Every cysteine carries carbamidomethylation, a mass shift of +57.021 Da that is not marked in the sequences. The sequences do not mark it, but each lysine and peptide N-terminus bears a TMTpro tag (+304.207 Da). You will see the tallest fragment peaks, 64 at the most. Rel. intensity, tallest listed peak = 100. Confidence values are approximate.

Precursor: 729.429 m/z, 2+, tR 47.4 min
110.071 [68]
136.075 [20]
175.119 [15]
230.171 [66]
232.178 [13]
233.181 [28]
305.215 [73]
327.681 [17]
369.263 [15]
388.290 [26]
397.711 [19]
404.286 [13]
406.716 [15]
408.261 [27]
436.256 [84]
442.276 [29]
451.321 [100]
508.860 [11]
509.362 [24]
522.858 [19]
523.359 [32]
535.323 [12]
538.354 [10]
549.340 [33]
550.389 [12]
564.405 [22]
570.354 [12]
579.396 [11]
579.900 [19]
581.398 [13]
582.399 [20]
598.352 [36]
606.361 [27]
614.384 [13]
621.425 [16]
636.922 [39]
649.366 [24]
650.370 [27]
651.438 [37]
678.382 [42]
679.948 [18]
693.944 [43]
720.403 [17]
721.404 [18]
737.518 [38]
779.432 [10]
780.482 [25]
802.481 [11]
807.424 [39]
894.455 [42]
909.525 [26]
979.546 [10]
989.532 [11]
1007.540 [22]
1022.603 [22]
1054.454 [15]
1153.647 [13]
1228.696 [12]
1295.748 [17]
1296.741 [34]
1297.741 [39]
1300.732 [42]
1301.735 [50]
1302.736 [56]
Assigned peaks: 451.321: y1 +K, 564.405: y2 +L, 651.438: y3 +S, 780.482: y4 +E, 909.525: y5 +E, 1022.603: y6 +I, 436.256: b1 +M, 549.340: b2 +I, 678.382: b3 +E, 807.424: b4 +E, 894.455: b5 +S, 1007.540: b6 +L, 989.532: b6-H2O, 408.261: a1, 779.432: a4, 979.546: a6, 305.215: intact tag
Best match: MIEESLK
Assignment confidence: 99%
Competing matches: none close
PTMs: only the fixed ones
Share of listed intensity explained: 35%
Backbone bonds with an ion: 6 of 6
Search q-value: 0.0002
From protein: Centriole and centriolar satellite protein OFD1 (OFD1, O75665)
Residues: 921-927

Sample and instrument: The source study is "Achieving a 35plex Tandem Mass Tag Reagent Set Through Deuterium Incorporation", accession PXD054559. Species of origin: Homo sapiens. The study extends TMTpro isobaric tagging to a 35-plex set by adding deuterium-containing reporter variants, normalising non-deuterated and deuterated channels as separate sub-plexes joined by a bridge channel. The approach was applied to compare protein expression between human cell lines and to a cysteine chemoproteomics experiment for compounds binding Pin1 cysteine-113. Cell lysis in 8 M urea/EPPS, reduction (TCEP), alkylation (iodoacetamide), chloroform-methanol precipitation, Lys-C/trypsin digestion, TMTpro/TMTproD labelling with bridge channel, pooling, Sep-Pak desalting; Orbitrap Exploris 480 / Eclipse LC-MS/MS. Recorded for this sample: material: cells. Proteins were subjected to digestion with trypsin. Fragmentation was carried out by HCD.